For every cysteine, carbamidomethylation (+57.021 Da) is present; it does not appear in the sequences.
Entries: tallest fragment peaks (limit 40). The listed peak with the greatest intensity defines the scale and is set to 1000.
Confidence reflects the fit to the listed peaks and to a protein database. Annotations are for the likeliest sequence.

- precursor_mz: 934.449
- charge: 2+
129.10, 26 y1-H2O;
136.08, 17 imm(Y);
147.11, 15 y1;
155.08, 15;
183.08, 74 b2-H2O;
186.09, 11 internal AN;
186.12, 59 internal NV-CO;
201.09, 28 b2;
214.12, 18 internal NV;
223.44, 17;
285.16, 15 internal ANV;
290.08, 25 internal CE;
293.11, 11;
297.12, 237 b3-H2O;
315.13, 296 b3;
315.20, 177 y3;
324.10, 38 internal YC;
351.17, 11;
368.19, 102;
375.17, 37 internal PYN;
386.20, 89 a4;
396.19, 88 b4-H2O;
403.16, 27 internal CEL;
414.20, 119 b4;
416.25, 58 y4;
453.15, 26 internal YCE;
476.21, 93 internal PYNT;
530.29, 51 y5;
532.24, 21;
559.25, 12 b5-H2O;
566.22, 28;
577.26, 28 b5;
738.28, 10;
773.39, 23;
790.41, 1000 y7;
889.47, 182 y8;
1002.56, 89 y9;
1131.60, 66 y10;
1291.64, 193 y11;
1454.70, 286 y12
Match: EANVYCELVPYNTPAK
Probability correct: 99%
Mods: only the fixed ones | Theoretical neutral mass: 1866.8822 Da | Share of listed intensity explained: 94% | Bonds covered: 12 of 15 | Source protein: GMP synthase [glutamine-hydrolyzing] (guaA, A0A060HM86) | Taxon: Nitrososphaera viennensis | Precursor neutral mass: 1866.883 Da | Residues the ladder does not order: E1-A2, P10-Y11, P14-A15

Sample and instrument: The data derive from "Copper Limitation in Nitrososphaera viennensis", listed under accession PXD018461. The sample was taken from Nitrososphaera viennensis EN76. Conditions of this sample: strain: EN76; material: cells; treatment: copper limitation (TETA chelator); time: 13 days; extract: TRIzol protein extract. Proteolytic enzyme: trypsin. Mass spectrometer: Q Exactive Plus. Where isotope peaks gave a fragment's charge, it was converted to its singly charged m/z.